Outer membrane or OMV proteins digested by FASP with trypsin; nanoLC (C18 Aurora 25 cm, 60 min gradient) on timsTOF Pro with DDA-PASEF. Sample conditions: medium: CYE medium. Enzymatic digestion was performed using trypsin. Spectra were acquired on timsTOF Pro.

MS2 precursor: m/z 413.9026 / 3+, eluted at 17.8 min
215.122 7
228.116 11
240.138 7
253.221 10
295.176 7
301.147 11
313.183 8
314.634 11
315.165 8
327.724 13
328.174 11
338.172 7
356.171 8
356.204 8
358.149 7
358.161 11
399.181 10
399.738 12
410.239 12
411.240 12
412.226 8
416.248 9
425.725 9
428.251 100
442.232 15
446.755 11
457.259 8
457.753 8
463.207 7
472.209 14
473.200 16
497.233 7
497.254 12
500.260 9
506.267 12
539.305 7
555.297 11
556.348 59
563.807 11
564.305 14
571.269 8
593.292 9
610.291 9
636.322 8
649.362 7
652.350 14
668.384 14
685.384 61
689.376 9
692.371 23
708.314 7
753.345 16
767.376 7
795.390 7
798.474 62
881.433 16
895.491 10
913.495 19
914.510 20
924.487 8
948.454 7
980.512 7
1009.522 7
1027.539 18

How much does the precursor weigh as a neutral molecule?
1238.686 Da, where the mass equals 3 times (m/z − 1.00728).

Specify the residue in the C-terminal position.
The residue is lysine (K).

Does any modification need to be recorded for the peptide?
The answer is no.

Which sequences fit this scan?
IVNDLEKPSPK
Confidence in the match: very high
Runners-up: -

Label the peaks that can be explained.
{"y(4)+": 428.251, "y(5)+": 556.348, "y(6)+": 685.384, "y(7)+": 798.474, "y(7)++": 399.738, "y(8)+": 913.495, "y(8)++": 457.259, "y(9)+": 1027.539, "y(10)++": 563.807, "b(4)+": 442.232, "y(3)-H2O+": 313.183, "y(4)-H2O+": 410.239, "y(8)-H2O+": 895.491, "y(9)-H2O+": 1009.522, "y(10)-NH3++": 555.297, "internal DLE": 358.161, "y(10)++ 13C": 564.305}

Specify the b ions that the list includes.
b4.

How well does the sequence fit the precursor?
The error is -0.9 ppm, given a calculated m/z of 413.9030.

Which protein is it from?
alcohol dehydrogenase (SAMN05444388_11243, A0A1M5TUD4), residues 14 to 24.